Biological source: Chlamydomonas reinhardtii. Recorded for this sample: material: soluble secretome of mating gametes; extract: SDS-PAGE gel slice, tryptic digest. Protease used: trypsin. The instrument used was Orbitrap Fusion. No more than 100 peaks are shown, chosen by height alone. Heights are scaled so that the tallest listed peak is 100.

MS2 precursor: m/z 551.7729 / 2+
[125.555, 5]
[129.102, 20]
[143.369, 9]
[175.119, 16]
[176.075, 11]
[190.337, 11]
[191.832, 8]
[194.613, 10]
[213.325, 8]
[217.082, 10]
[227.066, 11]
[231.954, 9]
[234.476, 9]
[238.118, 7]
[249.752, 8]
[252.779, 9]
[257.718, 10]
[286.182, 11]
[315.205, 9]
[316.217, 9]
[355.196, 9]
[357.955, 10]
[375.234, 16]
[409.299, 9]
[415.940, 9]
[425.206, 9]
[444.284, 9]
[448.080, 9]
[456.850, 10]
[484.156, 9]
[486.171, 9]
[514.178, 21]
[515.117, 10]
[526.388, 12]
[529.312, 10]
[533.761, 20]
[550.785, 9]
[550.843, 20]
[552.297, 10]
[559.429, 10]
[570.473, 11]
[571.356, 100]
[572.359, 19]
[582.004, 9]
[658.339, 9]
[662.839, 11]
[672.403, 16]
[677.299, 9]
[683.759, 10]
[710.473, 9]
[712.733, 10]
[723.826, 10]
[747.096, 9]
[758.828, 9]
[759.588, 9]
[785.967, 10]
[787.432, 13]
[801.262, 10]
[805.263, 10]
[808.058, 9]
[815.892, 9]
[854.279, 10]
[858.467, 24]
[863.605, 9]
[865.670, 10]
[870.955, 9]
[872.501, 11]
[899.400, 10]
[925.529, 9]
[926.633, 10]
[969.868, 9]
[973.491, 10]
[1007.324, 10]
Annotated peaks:
- y1 +R, 175.119
- y3 +SL, 375.234
- y5 +PV, 571.356
- y5++, 286.182
- y6 +T, 672.403
- y7 +D, 787.432
- y8 +A, 858.467
- y9 +D, 973.491
- b2-H2O, 227.066
- b5-H2O, 514.178
- a2, 217.082
- y5 isotope, 572.359
Best hit: EDADTPVSLR, probability 0.99
PTMs: none; Calculated monoisotopic mass: 1101.5302 Da; Taxon: Chlamydomonas reinhardtii; Observed mass: 1101.531 Da; Order not shown by the fragments: P6-V7, S8-L9